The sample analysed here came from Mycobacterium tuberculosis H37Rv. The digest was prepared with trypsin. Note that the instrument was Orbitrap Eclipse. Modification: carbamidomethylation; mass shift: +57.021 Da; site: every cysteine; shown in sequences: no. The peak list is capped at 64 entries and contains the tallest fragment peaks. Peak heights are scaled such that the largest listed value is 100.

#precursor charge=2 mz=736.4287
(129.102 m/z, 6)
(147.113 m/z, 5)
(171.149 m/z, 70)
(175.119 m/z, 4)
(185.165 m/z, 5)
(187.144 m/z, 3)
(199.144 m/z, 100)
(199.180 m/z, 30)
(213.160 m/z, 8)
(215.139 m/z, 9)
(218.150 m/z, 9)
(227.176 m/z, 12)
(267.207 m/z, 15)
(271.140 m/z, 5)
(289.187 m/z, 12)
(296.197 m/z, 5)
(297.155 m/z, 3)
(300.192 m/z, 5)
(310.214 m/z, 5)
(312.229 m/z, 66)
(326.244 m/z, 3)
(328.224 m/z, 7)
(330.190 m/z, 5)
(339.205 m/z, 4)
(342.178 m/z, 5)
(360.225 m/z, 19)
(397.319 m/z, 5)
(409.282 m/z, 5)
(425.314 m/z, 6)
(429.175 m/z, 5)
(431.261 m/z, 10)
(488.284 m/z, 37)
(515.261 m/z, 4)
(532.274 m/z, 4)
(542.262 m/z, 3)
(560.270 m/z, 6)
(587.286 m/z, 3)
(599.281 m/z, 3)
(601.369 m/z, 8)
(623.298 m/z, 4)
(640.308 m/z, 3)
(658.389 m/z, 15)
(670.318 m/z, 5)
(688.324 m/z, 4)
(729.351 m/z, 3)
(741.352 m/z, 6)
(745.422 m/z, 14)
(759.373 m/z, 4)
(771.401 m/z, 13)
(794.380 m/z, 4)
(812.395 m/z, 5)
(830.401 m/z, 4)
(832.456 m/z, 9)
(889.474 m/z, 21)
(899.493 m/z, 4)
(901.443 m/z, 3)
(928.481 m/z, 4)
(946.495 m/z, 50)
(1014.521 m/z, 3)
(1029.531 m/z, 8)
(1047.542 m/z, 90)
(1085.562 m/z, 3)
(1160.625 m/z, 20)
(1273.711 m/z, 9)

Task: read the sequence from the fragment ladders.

The precursor appears at m/z 736.4287 with charge 2+; its neutral mass is 1470.843 Da.

Start at 19.018 (water plus a proton) and follow the y series from the C-terminus:
y1 147.113: +128.095 = K
y2 218.150: +71.037 = A
y3 289.187: +71.037 = A
y4 360.225: +71.038 = A
y5 431.261: +71.036 = A
y6 488.284: +57.023 = G
y7 601.369: +113.085 = L/I
y8 658.389: +57.020 = G
y9 745.422: +87.033 = S
y10 832.456: +87.034 = S
y11 889.474: +57.018 = G
y12 946.495: +57.021 = G
y13 1047.542: +101.047 = T
y14 1160.625: +113.083 = L/I
y15 1273.711: +113.086 = L/I
From: last y ion; to: whole peptide (MH+); difference: 198.14 = perhaps V + V

Series: b; read from: N-terminus; start: a proton (1.007):
b2 199.144: +198.137 = perhaps V + V
b3 312.229: +113.085 = L/I
b4 425.314: +113.085 = L/I

Sequence with mass gaps: [198.137]LLTGGSSGLGAAAAK. Read L as L or I.

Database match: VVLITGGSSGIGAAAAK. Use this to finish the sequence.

198.137 = VV (calculated 198.137)
Total: 1470.841 Da calculated, 1470.843 Da from the precursor.

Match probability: 0.99
Fragment annotation:
ion	m/z
y1	147.113
y2	218.150
y3	289.187
y4	360.225
y5	431.261
y6	488.284
y7	601.369
y8	658.389
y9	745.422
y10	832.456
y11	889.474
y12	946.495
y13	1047.542
y14	1160.625
y15	1273.711
b2	199.144
b3	312.229
b4	425.314
y1-H2O	129.102
y12-H2O	928.481
y13-H2O	1029.531
a2	171.149
a4	397.319
internal-VL-CO	185.165
internal-IT-CO	187.144
internal-LI-CO	199.180
internal-VL	213.160
internal-IT	215.139
internal-LI	227.176
internal-GAAA	271.140
internal-LIT-H2O	310.214
internal-VLI	326.244
internal-LIT	328.224